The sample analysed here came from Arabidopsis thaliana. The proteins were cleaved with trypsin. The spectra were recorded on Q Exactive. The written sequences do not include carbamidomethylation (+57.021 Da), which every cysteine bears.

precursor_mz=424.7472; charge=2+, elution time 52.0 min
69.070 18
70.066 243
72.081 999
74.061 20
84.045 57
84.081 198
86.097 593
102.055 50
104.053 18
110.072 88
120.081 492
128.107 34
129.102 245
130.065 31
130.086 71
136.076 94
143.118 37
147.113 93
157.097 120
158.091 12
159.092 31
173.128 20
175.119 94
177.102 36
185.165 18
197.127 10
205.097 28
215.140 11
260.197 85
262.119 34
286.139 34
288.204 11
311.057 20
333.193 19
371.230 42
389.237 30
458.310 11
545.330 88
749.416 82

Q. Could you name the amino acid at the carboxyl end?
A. It is lysine (K).

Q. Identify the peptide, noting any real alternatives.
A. VGFGVELK
Probability: 99%

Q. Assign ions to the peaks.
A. y1+ at 147.11; y2+ at 260.20; y3+ at 389.24; y5+ at 545.33; y7+ at 749.42; b2+ at 157.10; y1-NH3+ at 130.09; y3-H2O+ at 371.23; a2+ at 129.10; GF-CO internal at 177.10; GF internal at 205.10; GFG internal at 262.12; GVE internal at 286.14; imm V at 72.08; imm E-H2O at 84.05; imm K-NH3 at 84.08; imm L/I at 86.10; imm E at 102.06; imm F at 120.08

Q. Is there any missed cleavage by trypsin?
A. No, none.

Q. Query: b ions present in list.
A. b2.